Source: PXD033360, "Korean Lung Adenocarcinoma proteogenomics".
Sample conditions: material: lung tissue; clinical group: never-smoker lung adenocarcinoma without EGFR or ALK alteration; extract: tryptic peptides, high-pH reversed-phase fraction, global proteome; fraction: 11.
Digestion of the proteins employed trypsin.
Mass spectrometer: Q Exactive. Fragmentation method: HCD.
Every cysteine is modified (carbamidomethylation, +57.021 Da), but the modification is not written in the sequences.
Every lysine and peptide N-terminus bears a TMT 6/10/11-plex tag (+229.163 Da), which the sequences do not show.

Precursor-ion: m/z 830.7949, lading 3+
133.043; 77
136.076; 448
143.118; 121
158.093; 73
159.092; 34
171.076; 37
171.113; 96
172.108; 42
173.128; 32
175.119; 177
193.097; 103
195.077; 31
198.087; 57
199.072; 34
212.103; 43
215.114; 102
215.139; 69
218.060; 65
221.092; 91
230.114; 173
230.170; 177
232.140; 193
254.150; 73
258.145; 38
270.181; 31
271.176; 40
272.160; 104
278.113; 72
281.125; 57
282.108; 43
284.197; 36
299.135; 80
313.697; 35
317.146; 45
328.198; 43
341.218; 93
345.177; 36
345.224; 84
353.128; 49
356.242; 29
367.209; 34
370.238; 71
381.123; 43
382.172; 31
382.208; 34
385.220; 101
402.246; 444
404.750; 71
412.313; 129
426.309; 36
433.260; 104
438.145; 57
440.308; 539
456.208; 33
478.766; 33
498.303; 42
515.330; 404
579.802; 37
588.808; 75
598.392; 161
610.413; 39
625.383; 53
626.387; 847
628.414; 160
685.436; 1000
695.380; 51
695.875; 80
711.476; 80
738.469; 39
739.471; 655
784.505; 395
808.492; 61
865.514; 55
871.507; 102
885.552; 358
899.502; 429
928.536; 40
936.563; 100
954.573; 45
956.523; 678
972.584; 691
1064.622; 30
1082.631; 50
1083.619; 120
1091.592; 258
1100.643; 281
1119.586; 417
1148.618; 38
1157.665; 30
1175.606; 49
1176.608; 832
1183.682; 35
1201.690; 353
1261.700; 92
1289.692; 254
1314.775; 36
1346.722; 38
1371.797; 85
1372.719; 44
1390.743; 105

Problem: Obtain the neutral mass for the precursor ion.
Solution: The neutral mass is 2489.363 Da, from (m/z − 1.00728) × 3.

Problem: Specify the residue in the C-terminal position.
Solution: R = arginine.

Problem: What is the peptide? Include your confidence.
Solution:
1) PLWLCGYGLTQSTVGIIGLGR (confidence 0.99)

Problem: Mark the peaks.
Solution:
133.043: imm C(cam)
136.076: imm Y
143.118: GL-CO internal
158.093: y1-NH3
159.092: imm W
171.113: GL internal
175.119: y1
193.097: GY-CO internal
212.103: TQ-H2O internal
215.114: y2-NH3
215.139: LT internal
218.060: CG internal
221.092: GY internal
230.114: TQ internal
230.170: tag ion
232.140: y2
254.150: GLT-H2O internal
258.145: TVG internal
270.181: VGI internal
272.160: GLT internal
278.113: GYG internal
284.197: GII internal
299.135: TQS-H2O internal
317.146: TQS internal
328.198: y3-NH3
341.218: GIIG internal
345.177: STVG internal
345.224: y3
381.123: CGY internal
385.220: y4-NH3
402.246: y4
412.313: a2
438.145: CGYG internal
440.308: b2
498.303: y5-NH3
515.330: y5
598.392: a3
626.387: b3
628.414: y6
685.436: y7
711.476: a4
739.471: b4
784.505: y8
871.507: a5
885.552: y9
899.502: b5
954.573: y10-H2O
956.523: b6
972.584: y10
1082.631: y11-H2O
1083.619: y11-NH3
1091.592: a7
1100.643: y11
1119.586: b7
1148.618: a8
1176.608: b8
1183.682: y12-H2O
1201.690: y12
1261.700: a9
1289.692: b9
1314.775: y13
1371.797: y14
1372.719: b10-H2O
1390.743: b10

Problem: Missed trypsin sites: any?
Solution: No missed sites.